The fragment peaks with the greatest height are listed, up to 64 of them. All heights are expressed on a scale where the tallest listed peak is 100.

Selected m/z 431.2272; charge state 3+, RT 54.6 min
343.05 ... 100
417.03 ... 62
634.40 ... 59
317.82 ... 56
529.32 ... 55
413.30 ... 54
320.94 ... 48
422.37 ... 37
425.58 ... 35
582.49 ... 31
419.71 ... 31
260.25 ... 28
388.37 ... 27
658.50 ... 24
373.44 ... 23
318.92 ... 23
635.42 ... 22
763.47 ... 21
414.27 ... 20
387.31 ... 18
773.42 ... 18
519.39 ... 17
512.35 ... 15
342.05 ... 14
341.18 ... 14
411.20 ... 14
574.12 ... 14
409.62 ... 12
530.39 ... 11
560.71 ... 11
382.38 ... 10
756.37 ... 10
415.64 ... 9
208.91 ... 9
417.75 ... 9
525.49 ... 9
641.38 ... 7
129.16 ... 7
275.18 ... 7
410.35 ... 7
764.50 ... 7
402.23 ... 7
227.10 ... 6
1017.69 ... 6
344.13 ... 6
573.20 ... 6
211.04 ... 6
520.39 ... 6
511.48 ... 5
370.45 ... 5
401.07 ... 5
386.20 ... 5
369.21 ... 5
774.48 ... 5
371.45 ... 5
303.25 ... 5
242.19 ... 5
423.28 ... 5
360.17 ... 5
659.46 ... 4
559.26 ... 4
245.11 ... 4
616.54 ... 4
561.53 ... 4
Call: (carb)-RTEVEDMLKK
Match confidence: 0.75
Could also be: none
Observed mass: 1290.660 Da
Assigned peaks:
- y1-H2O+, 129.16
- y4++, 260.25
- y2+, 275.18
- y5++, 317.82
- b5-H2O++, 320.94
- y6-H2O++, 373.44
- y6++, 382.38
- b6++, 387.31
- y3+, 388.37
- a3+, 402.23
- prec-H2O+++, 425.58
- b4-NH3+, 512.35
- y4+, 519.39
- y4+ 13C, 520.39
- b4+, 529.32
- b4+ 13C, 530.39
- y5+, 634.40
- y5+ 13C, 635.42
- b5-NH3+, 641.38
- b5+, 658.50
- b5+ 13C, 659.46
- b6-NH3+, 756.37
- y6+, 763.47
- y6+ 13C, 764.50
- b6+, 773.42
- b6+ 13C, 774.48

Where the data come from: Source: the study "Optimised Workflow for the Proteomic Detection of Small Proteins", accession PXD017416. In terms of species, the sample is from Bacillus subtilis subsp. subtilis str. 168. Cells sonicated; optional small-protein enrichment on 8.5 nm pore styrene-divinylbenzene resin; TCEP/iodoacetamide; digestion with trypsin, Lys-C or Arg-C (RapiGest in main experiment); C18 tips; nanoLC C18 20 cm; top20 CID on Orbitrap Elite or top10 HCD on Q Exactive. Sample conditions: strain: 168 trp+; material: cells; extract: Lys-C digest; method: LTQ Orbitrap Elite, CID. For digestion, trypsin was used. Fragmentation used: CID. Fragments were measured at unit resolution, so match them within 0.5 m/z.